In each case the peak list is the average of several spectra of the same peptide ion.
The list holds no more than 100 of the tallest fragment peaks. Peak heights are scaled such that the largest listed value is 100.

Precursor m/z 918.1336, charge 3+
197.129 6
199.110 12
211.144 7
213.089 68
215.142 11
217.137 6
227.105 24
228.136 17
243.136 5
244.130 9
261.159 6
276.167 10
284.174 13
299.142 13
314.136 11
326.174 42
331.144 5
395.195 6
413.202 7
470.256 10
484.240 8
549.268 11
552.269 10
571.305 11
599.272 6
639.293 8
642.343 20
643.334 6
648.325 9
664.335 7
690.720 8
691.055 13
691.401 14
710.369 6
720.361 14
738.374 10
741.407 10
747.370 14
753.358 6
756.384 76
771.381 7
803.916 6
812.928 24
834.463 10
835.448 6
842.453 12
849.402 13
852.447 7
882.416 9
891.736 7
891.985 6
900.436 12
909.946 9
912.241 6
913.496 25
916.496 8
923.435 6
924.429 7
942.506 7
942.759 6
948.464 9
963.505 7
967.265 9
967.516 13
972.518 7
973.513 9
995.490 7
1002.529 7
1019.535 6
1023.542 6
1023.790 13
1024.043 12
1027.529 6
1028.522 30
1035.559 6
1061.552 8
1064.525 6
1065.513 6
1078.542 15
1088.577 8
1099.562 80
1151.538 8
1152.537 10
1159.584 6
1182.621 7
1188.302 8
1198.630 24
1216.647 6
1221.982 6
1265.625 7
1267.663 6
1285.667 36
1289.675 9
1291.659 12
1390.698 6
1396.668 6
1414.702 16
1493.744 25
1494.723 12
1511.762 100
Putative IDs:
#1 [Propionamide]-MSSVDILVPDLPESVADATVATWHK - confident, 99%
Molecular formula: C122H194N30O40S
Theoretical neutral mass: 2751.3789 Da
Backbone bonds with an ion: 15 of 24
Protein: Dihydrolipoyllysine-residue succinyltransferase component of 2-oxoglutarate dehydrogenase complex (sucB, P0AFG6)
Position in protein: 1-25
Taxon: Escherichia coli
Order taken from the database: M1-V8, P9-D10, H24-K25
Annotated peaks: 197.129 [int. VP] | 199.110 [int. PE-CO] | 211.144 [int. LP] | 213.089 [int. PD] | 227.105 [int. PE] | 284.174 [y2] | 314.136 [int. PES] | 326.174 [int. PDL] | 413.202 [int. PESV] | 470.256 [y3] | 484.240 [int. PESVA] | 552.269 [int. PDLPE] | 571.305 [y4] | 599.272 [int. PESVAD] | 642.343 [y5] | 643.334 [y12²⁺] | 741.407 [y6] | 747.370 [y14-H2O²⁺] | 756.384 [y14²⁺] | 803.916 [y15-H2O²⁺] | 812.928 [y15²⁺] | 842.453 [y7] | 913.496 [y8] | 916.496 [b8] | 1028.522 [y9] | 1099.562 [y10] | 1198.630 [y11] | 1267.663 [y12-H2O] | 1285.667 [y12] | 1414.702 [y13] | 1493.744 [y14-H2O] | 1494.723 [y14-NH3] | 1511.762 [y14]

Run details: Species of origin: Escherichia coli. Fragmented using HCD.